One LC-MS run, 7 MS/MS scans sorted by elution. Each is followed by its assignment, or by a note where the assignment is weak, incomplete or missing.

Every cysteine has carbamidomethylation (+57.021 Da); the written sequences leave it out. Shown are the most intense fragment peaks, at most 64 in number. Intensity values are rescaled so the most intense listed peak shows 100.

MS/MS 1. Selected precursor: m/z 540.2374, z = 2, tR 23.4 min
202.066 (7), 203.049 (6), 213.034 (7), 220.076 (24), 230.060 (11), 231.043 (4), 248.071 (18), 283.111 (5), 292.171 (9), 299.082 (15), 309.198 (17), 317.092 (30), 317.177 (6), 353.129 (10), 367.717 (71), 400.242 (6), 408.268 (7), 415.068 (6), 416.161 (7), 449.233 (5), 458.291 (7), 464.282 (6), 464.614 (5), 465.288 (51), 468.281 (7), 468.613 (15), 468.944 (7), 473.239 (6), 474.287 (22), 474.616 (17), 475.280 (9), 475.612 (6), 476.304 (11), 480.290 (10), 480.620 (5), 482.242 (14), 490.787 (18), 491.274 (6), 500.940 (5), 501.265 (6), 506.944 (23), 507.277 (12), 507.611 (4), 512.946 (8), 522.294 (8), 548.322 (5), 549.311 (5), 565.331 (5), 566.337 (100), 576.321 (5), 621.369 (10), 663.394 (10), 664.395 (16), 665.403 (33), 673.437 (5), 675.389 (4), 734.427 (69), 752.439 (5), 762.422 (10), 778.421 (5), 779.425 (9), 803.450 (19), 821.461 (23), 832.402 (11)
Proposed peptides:
* CSS[+79.9663]VTGVQR[+6.0201], 95%
Marked peaks: y5 (566.337), y7-H3PO4^2 (367.717), y7-H3PO4 (734.427), y4 (465.288), y6 (665.403), b3-H3PO4 (317.092), a2 (220.076), y8-H3PO4 (821.461), b2 (248.071), y2 (309.198), b2-H2O (230.060), y7 (832.402), y2-NH3 (292.171), y3 (408.268), b4-H3PO4 (416.161), b3 (415.068), y5-NH3 (549.311), y5-H2O (548.322)

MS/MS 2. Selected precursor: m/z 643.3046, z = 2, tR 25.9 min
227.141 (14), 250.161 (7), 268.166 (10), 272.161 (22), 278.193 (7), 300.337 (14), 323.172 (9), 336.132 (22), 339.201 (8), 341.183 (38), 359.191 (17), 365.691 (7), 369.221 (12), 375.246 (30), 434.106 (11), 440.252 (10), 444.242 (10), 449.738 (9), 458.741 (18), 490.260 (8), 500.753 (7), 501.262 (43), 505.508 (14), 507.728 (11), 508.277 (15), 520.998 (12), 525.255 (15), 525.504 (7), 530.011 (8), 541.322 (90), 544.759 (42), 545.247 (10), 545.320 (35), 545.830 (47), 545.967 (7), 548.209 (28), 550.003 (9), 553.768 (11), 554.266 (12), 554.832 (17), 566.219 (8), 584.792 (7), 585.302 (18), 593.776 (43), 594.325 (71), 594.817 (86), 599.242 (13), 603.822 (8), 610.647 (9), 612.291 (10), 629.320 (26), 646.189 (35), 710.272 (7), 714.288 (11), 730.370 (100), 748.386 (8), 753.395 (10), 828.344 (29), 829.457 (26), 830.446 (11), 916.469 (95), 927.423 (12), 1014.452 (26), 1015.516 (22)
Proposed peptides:
* TAVSVTQGGHS[+79.9663]R[+6.0201], 99%
Marked peaks: y7-H3PO4 (730.370), y9-H3PO4 (916.469), prec-H3PO4^2 (594.325), y5-H3PO4 (501.262), b4-H2O (341.183), y7 (828.344), y9 (1014.452), y6-H3PO4 (629.320), b3 (272.161), y9-H3PO4^2 (458.741), b4 (359.191), y10-H3PO4^2 (508.277), y5 (599.242), y8 (927.423), y9^2 (507.728), y4-H3PO4 (444.242), b5-H2O (440.252), y6-NH3 (710.272), y2-H3PO4 (250.161), y7-H3PO4^2 (365.691)

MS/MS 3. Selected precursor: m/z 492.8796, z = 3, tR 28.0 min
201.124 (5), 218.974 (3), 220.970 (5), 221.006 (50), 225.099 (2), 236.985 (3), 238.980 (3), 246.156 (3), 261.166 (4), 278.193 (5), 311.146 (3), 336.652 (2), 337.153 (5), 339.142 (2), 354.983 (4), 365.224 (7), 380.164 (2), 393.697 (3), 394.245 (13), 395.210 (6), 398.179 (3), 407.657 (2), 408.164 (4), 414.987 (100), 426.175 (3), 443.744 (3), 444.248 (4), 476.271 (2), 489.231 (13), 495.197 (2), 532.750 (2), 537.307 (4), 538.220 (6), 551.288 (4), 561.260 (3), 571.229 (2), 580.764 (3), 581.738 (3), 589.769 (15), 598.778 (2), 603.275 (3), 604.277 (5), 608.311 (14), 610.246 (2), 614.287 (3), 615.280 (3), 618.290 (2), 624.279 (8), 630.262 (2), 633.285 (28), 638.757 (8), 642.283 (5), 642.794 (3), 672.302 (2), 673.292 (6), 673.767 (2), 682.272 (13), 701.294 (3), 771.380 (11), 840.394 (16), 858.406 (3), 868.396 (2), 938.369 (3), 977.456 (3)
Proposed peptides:
* LSGGSHS[+79.9663]YGGESPR[+6.0201], 99%
Marked peaks: y13-H3PO4^2 (633.285), y8-H3PO4 (840.394), y12-H3PO4^2 (589.769), y6 (608.311), y13^2 (682.272), y9-H3PO4^2 (489.231), y7 (771.380), y12^2 (638.757), y3 (365.224), y9^2 (538.220), y2 (278.193), b2 (201.124), y2-NH3 (261.166), y5 (551.288), y8 (938.369), y10^2 (581.738), y12^3 (426.175), y11-H3PO4^2 (561.260), y9-H3PO4 (977.456), y10-H3PO4^2 (532.750), y11^2 (610.246), int GGSH (339.142)

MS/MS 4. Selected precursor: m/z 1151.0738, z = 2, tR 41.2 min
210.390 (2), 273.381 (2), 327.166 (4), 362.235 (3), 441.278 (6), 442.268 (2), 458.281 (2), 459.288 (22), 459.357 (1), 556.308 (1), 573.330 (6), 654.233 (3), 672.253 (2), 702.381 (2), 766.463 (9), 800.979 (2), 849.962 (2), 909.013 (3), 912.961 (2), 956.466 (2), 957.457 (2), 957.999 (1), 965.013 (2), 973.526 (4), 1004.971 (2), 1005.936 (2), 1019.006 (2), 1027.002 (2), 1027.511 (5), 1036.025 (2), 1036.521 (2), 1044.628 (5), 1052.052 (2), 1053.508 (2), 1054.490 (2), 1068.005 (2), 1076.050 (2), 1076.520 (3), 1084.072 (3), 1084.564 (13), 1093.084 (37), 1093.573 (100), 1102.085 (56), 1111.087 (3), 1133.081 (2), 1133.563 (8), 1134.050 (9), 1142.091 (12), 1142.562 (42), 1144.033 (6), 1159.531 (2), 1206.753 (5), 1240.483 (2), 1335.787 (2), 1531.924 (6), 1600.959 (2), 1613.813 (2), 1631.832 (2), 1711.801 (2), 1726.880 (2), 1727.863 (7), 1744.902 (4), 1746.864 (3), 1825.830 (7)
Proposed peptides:
* QEESES[+79.9663]PVER[+6.0201]PLK[+4.0251]ENPPNK[+4.0251], 99%
Marked peaks: prec-H3PO4^2 (1102.085), prec-NH3^2 (1142.562), y4 (459.288), y13^2 (766.463), b15-NH3 (1825.830), y13 (1531.924), y5 (573.330), y4-H2O (441.278), y10 (1206.753), y9 (1044.628), y17-H3PO4^2 (973.526), y16-H3PO4^2 (909.013), y3 (362.235), y11 (1335.787), y14-H3PO4^2 (800.979), b10-NH3 (1240.483), b6-H3PO4 (672.253), y14^2 (849.962), b14-NH3 (1711.801), y6 (702.381), b10-H3PO4 (1159.531), y16^2 (957.999), y5-NH3 (556.308)

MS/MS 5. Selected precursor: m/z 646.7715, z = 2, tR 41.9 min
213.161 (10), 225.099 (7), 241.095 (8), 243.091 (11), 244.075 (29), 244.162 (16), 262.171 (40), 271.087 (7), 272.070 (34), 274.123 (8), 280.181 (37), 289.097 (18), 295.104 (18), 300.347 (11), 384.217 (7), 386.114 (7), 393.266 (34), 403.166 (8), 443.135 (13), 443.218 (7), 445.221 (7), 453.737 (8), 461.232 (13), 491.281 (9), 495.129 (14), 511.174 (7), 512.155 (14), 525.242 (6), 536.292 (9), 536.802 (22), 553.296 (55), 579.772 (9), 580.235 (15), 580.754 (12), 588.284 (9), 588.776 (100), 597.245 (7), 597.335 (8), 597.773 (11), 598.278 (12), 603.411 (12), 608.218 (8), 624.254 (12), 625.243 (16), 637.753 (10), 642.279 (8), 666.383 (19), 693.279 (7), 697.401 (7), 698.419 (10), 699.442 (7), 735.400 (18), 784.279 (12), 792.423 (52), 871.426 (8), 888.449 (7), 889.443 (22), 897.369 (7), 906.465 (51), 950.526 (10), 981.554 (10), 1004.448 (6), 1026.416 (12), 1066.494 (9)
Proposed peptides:
* QCNGS[+79.9663]LCLEK[+4.0251], 99%
Marked peaks: y4 (553.296), y7-H3PO4 (792.423), y8-H3PO4 (906.465), y2-H2O (262.171), y2 (280.181), y3 (393.266), b2-NH3 (272.070), y5 (666.383), b2 (289.097), y6-H3PO4 (735.400), b4-NH3 (443.135), y9-H3PO4 (1066.494), int CLE (403.166), y8-H3PO4^2 (453.737), int LC (274.123), b2-H2O (271.087), b3-NH3 (386.114), y8 (1004.448)

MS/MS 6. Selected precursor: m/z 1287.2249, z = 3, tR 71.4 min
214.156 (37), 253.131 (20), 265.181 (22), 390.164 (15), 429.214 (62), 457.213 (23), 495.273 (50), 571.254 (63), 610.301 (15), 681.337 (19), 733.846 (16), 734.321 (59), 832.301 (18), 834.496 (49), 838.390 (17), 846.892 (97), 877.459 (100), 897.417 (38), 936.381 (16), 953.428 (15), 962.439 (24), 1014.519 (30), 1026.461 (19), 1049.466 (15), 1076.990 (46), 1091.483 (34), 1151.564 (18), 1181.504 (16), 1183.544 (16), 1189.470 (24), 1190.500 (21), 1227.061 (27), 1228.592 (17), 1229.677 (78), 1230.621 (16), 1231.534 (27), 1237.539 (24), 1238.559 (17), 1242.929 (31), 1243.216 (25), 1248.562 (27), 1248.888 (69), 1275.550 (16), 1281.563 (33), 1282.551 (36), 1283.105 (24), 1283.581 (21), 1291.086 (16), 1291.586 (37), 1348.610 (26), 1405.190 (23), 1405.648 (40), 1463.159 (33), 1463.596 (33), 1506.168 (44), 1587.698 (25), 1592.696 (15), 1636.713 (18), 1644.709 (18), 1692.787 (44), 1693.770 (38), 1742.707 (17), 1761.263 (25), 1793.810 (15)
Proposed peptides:
* QIS[+79.9663]YNYSDLDQSNVTEETPEGEEHHPVADTENK[+4.0251], 85%
* QISY[+79.9663]NYSDLDQSNVTEETPEGEEHHPVADTENK[+4.0251], 15%
Marked peaks under the best match: y8 (877.459), y15^2 (846.892), y4 (495.273), y19^2 (1076.990), y15 (1692.787), y27^2 (1506.168), y16^2 (897.417), a2 (214.156), y23^2+i (1291.586), prec-NH3^3 (1281.563), y9 (1014.519), y22^2 (1227.061), y24^2 (1348.610), y28^2 (1587.698), y2 (265.181), y6 (681.337), y18^2 (1026.461), b6-NH3 (832.301), y10 (1151.564), y29^2 (1644.709), y15-NH3^2 (838.390), y21^2 (1183.544), y13^2 (733.846), b10-H3PO4 (1181.504), y23^2 (1291.086), y5 (610.301), y17-NH3^2 (953.428), y16 (1793.810)

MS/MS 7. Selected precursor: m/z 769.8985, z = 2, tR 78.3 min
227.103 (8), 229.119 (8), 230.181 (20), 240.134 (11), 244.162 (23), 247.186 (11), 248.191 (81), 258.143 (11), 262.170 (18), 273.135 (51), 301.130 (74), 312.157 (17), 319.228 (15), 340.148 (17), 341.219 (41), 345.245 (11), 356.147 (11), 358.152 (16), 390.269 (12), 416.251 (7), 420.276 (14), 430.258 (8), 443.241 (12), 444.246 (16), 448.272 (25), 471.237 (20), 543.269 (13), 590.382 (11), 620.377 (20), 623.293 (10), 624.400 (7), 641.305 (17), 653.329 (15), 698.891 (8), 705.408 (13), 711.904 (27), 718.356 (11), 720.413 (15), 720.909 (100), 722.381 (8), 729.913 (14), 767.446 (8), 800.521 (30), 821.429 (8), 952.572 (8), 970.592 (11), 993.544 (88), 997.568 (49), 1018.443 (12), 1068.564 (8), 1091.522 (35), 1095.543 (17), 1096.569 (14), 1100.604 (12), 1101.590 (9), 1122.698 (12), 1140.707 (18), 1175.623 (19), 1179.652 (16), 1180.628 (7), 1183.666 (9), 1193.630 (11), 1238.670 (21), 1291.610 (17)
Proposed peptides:
* HYGITS[+79.9663]PISLAAPK[+4.0251], 70%
* HYGIT[+79.9663]SPISLAAPK[+4.0251], 30%
Marked peaks under the best match: prec-H3PO4^2 (720.909), y2 (248.191), b2 (301.130), a2 (273.135), y8 (800.521), y12 (1238.670), y2-H2O (230.181), b4 (471.237), b12 (1291.610), b6-H3PO4 (641.305), b3 (358.152), y3 (319.228), a4 (443.241), y4 (390.269), b9-H2O (1018.443), int AAP (240.134), y10-H3PO4 (970.592), y6 (590.382), b12-H3PO4 (1193.630), y10 (1068.564)

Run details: Organism(s): Homo sapiens. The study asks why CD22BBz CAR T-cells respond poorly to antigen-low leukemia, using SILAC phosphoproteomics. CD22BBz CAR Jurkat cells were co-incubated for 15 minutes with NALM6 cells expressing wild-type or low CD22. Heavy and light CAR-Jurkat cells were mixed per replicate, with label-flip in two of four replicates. Sample conditions: strain: Jurkat (CD22BBz CAR clone) co-incubated with NALM6; material: cells; time: 15 min co-incubation; extract: phosphopeptides (TiO2 and Fe-NTA enrichment); fraction: high pH fraction 11. Digestion enzyme: trypsin. MS/MS on Q Exactive HF-X, fragmentation by HCD.